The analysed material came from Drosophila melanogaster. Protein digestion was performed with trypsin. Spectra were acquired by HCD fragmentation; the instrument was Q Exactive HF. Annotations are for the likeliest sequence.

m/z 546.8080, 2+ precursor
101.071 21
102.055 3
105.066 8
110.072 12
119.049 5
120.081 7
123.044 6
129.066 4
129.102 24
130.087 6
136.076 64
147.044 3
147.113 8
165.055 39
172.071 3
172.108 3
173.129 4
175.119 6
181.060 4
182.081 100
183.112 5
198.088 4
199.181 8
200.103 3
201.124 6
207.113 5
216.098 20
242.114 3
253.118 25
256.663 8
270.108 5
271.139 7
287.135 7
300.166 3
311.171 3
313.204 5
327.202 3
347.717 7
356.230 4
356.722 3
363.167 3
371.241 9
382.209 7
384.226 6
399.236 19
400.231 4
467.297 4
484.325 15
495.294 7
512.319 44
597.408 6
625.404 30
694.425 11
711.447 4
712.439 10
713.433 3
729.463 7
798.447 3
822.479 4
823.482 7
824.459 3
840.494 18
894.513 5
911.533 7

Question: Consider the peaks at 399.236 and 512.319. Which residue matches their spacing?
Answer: The residue mass of leucine or isoleucine (L/I) is 113.084, which matches the gap of 113.083.

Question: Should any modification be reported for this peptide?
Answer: No reportable modification.

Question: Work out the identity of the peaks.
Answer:
182.081	y1 +Y
253.118	y2 +A
300.166	b3 +KGN
399.236	b4 +V
512.319	b5 +I
256.663	b5++
625.404	b6 +L
313.204	b6++
712.439	b7 +S
356.722	b7++
840.494	b8 +Q
911.533	b9 +A
363.167	y3-H2O
382.209	b4-NH3
495.294	b5-NH3
694.425	b7-H2O
347.717	b7-H2O++
822.479	b8-H2O
894.513	b9-NH3
371.241	a4
484.325	a5
597.408	a6
172.071	internal-GN
172.108	internal-QA-CO
173.129	internal-LS-CO
183.112	internal-LS-H2O
198.088	internal-SQ-H2O
200.103	internal-QA
201.124	internal-LS
216.098	internal-SQ
271.139	internal-GNV
287.135	internal-SQA
327.202	internal-NVI
384.226	internal-GNVI
101.071	imm Q
136.076	imm Y

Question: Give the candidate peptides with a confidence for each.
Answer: KGNVILSQAY
Confidence: firm, 99%
Alternative assignments: none

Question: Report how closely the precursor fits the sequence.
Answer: Against the calculated m/z of 546.8060, the error is +3.6 ppm.

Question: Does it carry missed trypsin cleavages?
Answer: Yes: after K1 (1 in all).

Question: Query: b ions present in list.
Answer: b3, b4, b5, b6, b7, b8 and b9.

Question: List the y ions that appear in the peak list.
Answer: y1 and y2.